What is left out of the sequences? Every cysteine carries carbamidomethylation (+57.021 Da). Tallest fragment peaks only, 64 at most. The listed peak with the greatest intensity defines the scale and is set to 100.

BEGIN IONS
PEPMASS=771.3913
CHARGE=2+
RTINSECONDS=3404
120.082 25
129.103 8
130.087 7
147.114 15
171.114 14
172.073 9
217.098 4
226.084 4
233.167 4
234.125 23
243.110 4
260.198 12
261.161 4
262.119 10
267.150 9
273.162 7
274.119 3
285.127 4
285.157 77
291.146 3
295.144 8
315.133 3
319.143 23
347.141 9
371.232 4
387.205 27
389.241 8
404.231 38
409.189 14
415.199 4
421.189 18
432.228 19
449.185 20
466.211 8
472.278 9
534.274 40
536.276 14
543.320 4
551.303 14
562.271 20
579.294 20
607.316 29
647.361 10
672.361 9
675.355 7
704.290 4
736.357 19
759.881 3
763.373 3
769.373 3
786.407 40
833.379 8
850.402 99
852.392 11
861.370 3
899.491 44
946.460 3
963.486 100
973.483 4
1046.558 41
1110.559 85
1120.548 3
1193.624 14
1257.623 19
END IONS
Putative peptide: LGNFFINEAM[Oxidation]ELK (99%)
Precursor error: +5.5 ppm; Protein match: Serine/threonine-protein kinase PLK2 (PLK2, Q9NYY3); Protein positions: 208-220; Taxon: Homo sapiens; Residues whose order the peaks leave open: L1-G2
Annotation:
147.114  y1
260.198  y2
389.241  y3
536.276  y4
607.316  y5
736.357  y6
850.402  y7
963.486  y8
1110.559  y9
1257.623  y10
171.114  b2
285.157  b3
432.228  b4
579.294  b5
129.103  y1-H2O
130.087  y1-NH3
371.232  y3-H2O
472.278  y4-CH4SO
543.320  y5-CH4SO
672.361  y6-CH4SO
786.407  y7-CH4SO
833.379  y7-NH3
899.491  y8-CH4SO
946.460  y8-NH3
1046.558  y9-CH4SO
1193.624  y10-CH4SO
267.150  b3-H2O
415.199  b4-NH3
562.271  b5-NH3
675.355  b6-NH3
404.231  a4
551.303  a5
172.073  int GN
233.167  int FI-CO
234.125  int NF-CO
261.161  int FI
262.119  int NF
295.144  int FF
315.133  int NEA
319.143  int GNF
409.189  int NFF
466.211  int GNFF
120.082  imm F

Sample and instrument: Sample from Homo sapiens. Enzyme: trypsin. The fragments were produced by HCD.